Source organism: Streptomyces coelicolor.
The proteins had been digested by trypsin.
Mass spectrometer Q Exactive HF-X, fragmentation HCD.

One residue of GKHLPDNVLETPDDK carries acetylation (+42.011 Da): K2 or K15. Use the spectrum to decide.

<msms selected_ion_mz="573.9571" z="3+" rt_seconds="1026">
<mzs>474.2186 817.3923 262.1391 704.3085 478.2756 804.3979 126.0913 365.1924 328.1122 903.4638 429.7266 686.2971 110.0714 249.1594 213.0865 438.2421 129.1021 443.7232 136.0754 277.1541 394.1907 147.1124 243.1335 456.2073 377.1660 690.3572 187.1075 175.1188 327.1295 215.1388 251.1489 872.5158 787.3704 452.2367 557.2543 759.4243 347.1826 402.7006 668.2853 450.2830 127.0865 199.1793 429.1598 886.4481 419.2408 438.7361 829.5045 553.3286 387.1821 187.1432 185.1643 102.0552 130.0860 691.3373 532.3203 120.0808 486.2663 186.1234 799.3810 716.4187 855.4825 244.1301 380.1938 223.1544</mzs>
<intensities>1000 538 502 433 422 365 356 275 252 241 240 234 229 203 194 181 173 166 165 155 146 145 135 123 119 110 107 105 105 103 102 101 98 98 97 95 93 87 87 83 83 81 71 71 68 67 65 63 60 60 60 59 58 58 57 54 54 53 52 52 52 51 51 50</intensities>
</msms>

Modified at K2: GK[Acetyl]HLPDNVLETPDDK. K2 accounts for y2 at 262.1391, y4 at 474.2186 and y7 at 817.3923, which K15 cannot do.

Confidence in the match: near certain, 99%
Labelled peaks:
y1 147.1124
y2 262.1391
y3 377.1660
y4 474.2186
y6 704.3085
y7 817.3923
b3 365.1924
b4 478.2756
b6 690.3572
b7 804.3979
b7^2 402.7006
b8 903.4638
b8^2 452.2367
b14^2 787.3704
y1-18 129.1021
y1-17 130.0860
y2-18 244.1301
y4-18 456.2073
y5-18 557.2543
y6-18 686.2971
y7-18 799.3810
b3-18 347.1826
b7-17^2 394.1907
b8-17 886.4481
b8-17^2 443.7232
a4 450.2830
internal PD 213.0865
internal LE-28 215.1388
internal HL-28 223.1544
internal LE 243.1335
internal HL 251.1489
internal PDN 327.1295
internal PDD 328.1122
internal TPDD 429.1598
E immonium 102.0552
H immonium 110.0714
K(ac)-17 immonium 126.0913